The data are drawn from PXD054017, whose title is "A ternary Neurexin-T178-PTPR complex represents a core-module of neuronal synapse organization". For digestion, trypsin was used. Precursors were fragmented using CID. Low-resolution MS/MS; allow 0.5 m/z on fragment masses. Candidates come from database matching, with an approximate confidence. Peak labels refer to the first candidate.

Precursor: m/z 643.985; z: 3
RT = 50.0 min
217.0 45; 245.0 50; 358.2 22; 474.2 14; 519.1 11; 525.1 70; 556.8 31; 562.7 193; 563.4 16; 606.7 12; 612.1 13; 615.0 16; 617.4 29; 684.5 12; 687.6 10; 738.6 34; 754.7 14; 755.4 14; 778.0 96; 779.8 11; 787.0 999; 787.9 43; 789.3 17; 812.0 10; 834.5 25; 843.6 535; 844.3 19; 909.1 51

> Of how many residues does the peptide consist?
Number of residues: 17.

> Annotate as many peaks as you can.
738.6 y13++
787.0 y14++
525.1 y14+++
843.6 y15++
909.1 y16++
245.0 b2+
778.0 y14-H2O++
834.5 y15-H2O++
217.0 a2+

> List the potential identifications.
- IMLPTAM(+15.99)HTEAEDVSLR (99%)